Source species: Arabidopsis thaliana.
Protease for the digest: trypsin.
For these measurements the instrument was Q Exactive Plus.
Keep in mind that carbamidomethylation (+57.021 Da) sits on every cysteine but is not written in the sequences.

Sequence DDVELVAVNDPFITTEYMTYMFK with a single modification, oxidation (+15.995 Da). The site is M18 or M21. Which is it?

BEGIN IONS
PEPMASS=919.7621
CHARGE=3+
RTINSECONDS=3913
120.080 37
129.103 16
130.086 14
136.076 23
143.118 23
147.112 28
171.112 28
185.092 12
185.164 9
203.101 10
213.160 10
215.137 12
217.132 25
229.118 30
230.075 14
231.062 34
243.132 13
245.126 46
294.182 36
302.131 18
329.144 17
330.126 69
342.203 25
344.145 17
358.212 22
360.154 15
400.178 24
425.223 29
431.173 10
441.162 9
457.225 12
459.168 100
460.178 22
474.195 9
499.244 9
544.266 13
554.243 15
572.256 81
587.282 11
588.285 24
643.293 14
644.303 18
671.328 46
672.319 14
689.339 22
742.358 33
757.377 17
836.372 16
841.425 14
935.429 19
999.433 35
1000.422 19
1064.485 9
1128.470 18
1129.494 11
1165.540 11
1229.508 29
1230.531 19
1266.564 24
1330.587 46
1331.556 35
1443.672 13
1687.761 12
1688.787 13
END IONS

Ion(s) y3 at 425.223, y4 at 588.285 and y5 at 689.339: match for M18, no match for M21. The site of modification is M18; the peptide is DDVELVAVNDPFITTEYM(+15.99)TYMFK.

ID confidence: 0.99
Peak identities:
ion	m/z
Imm-F	120.08
y1-18	129.10
y1-17	130.09
Imm-Y	136.08
int VA-28	143.12
y1	147.11
int VA	171.11
int TT-18	185.09
int LV-28	185.16
int TT	203.10
int LV	213.16
int IT	215.14
int VE	229.12
int ND	230.08
b2	231.06
int EL	243.13
y2	294.18
a3	302.13
int VND	329.14
b3	330.13
int VEL	342.20
int DVE	344.15
int PFI	358.21
int DPF	360.15
y3	425.22
b4-18	441.16
b4	459.17
int NDPF	474.20
a5	544.27
b5-18	554.24
b5	572.26
y4	588.29
b6	671.33
y5-17	672.32
y5	689.34
b7	742.36
y6	836.37
b8	841.43
y7-64	935.43
y7	999.43
y8	1128.47
y9	1229.51
y10-64	1266.56
y10	1330.59
y11	1443.67
y13	1687.76